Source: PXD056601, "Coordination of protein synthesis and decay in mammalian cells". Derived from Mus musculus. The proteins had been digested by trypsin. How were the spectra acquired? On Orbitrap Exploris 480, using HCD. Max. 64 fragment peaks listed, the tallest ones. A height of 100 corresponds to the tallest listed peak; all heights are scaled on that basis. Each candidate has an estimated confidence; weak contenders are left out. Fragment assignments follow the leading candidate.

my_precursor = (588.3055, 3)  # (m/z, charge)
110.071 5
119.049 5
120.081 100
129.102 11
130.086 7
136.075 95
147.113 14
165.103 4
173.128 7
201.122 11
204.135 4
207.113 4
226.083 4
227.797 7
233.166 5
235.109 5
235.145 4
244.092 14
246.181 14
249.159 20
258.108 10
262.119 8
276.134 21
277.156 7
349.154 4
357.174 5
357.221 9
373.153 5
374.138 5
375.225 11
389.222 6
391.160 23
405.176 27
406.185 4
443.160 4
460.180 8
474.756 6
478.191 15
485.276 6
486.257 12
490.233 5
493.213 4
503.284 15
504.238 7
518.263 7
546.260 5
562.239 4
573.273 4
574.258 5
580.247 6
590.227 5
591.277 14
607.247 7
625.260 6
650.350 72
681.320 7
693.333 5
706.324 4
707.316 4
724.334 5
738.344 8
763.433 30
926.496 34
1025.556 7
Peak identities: Imm-F (120.081), Imm-Y (136.075), y5 (650.350), y7 (926.496), y6 (763.433), int FQE (405.176), int FNE (391.160), int FQ (276.134), int YI-CO (249.159), int SFNE (478.191), y4 (503.284), y2 (246.181), int NE (244.092), b5 (591.277), y1 (147.113), y4-NH3 (486.257), y3 (375.225), y1-H2O (129.102), b2 (201.122), int QE (258.108), b6 (738.344), int FN (262.119), int YI (277.156), y8 (1025.556), a2 (173.128), int IFQE (518.263), y1-NH3 (130.086), y4-H2O (485.276), int FNE-H2O (373.153), int QEV (357.174), int SF (235.109), int NE-H2O (226.083), int SF-CO (207.113)
What it could be:
  ISFNEFVYIFQEVK (secure, 99%)
Mods: none
Mass error: -1.8 ppm
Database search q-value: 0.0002
Source protein: Plastin-3 (Pls3, Q99K51)
Species: Mus musculus
Measured neutral mass: 1761.895 Da